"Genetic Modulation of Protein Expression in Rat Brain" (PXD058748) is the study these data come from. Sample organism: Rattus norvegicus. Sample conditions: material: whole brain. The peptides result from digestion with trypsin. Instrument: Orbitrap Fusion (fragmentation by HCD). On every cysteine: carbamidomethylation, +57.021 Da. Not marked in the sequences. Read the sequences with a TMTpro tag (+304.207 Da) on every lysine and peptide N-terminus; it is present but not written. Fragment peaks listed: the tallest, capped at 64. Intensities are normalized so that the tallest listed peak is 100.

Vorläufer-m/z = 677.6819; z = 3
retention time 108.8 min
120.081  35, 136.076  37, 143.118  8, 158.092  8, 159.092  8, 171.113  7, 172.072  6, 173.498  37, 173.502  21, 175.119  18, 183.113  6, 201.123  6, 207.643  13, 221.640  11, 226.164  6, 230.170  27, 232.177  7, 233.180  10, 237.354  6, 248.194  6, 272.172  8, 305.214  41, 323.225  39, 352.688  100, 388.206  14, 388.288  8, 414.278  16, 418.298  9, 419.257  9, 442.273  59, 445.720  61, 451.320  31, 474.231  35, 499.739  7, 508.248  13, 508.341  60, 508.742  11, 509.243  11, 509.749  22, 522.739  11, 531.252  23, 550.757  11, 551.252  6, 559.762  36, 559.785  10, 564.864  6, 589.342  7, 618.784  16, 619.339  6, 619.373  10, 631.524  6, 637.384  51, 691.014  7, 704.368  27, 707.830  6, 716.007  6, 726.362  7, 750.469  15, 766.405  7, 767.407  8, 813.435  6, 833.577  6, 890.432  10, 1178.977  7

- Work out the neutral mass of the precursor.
  Evaluating 3 × (m/z − 1.00728) gives 2030.024 Da.

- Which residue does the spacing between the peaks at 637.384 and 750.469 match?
  The gap is 113.085, which matches leucine or isoleucine (L/I), residue mass 113.084.

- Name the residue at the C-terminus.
  K = lysine.

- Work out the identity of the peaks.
  y1 +K 451.320, y1²⁺ 226.164, y2 +G 508.341, y3 +E 637.384, y4 +I 750.469, b1 +H 442.273, b1²⁺ 221.640, b2 +F 589.342, b3 +D 704.368, b3²⁺ 352.688, b4²⁺ +A 388.206, b5 +D 890.432, b5²⁺ 445.720, b6²⁺ +G 474.231, b7²⁺ +N 531.252, b8²⁺ +G 559.762, y3-H2O 619.373, b7-NH3²⁺ 522.739, b8-H2O²⁺ 550.757, b8-NH3²⁺ 551.252, a1 414.278, GN internal 172.072, immonium F 120.081, immonium Y 136.076, cleaved tag 305.214

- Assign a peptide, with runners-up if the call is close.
  HFDADGNGYIEGK (confidence 90%)

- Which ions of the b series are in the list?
  b1, b2, b3, b4, b5, b6, b7 and b8.

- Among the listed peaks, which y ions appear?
  y1, y2, y3 and y4.